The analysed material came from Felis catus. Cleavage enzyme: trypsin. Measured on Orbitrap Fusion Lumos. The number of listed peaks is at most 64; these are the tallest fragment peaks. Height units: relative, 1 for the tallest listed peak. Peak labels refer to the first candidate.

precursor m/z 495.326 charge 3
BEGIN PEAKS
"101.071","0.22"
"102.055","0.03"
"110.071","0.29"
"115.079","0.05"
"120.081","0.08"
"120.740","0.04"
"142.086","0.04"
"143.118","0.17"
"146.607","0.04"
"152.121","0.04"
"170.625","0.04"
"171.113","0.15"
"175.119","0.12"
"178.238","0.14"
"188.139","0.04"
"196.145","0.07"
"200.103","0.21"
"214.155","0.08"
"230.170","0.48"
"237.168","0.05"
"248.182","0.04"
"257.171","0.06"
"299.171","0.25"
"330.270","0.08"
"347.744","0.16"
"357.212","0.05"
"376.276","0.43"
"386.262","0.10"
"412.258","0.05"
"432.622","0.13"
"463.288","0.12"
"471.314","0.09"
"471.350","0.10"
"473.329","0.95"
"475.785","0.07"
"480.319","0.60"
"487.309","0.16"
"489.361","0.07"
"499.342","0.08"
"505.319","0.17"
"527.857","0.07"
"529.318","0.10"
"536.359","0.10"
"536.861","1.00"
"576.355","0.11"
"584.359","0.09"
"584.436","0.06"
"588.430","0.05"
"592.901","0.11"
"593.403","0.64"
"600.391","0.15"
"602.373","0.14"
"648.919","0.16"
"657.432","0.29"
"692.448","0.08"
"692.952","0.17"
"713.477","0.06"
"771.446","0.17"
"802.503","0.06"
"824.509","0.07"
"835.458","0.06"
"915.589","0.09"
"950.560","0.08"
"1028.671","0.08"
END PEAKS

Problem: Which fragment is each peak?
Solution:
ion	m/z
y5(2+)	536.861
y2	473.329
y6(2+)	593.403
y4(2+)	480.319
tag ion	230.170
y1	376.276
y7(2+)	657.432
b3	299.171
immonium Q	101.071
int. AQ	200.103
a2	143.118
y8(2+)	692.952
y7-NH3(2+)	648.919
int. K[+229.1629]E	487.309
b2	171.113
int. LK[+229.1629]E	600.391
y3	602.373
int. LK[+229.1629]	471.350
y4-H2O(2+)	471.314
y3-H2O	584.359
y5-H2O(2+)	527.857
int. ILK[+229.1629]	584.436
int. ILK[+229.1629]E	713.477
y2(2+)	237.168
b4	412.258
immonium E	102.055

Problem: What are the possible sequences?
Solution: VAQILK[+229.1629]EPK[+229.1629] - 0.99

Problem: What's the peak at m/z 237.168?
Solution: For m/z 237.168, the assignment is y2(2+): the last 2 residues (PK), charge 2+.

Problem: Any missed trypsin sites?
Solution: Cleavage was missed after K6, for a total of 1.

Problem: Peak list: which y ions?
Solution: y1, y2, y3, y4, y5, y6, y7 and y8.